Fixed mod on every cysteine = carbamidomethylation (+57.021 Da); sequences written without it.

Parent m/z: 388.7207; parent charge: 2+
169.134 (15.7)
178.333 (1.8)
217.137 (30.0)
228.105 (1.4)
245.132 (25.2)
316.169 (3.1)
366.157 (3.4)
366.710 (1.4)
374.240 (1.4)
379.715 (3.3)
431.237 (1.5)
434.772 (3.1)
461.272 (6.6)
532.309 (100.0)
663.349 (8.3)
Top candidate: LMASINK
Probability: 0.99
Chemical formula: C33H61N9O10S
Monoisotopic mass: 775.4262 Da
Error: +0.8 ppm
Cleavages seen: 4 of 6
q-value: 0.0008
Observed mass: 775.427 Da
Residues the ladder does not order: I5-K7
Fragment ions: a2 217.137 | b2 245.132 | b3 316.169 | y3 374.240 | parent-H2O²⁺ 379.715 | y4 461.272 | y5 532.309 | y6 663.349

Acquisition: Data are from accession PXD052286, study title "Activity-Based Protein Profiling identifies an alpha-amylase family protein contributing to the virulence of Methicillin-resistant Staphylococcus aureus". The biological material was derived from Staphylococcus aureus. Conditions of this sample: strain: USA300 JE2; material: cells; medium: tryptic soy agar with 100 mM MgCl2; time: 24 h growth; extract: streptavidin enrichment of probe-labelled proteins. Proteins were proteolysed with trypsin. Mass spectrometer: LTQ Orbitrap. Fragmentation method: CID.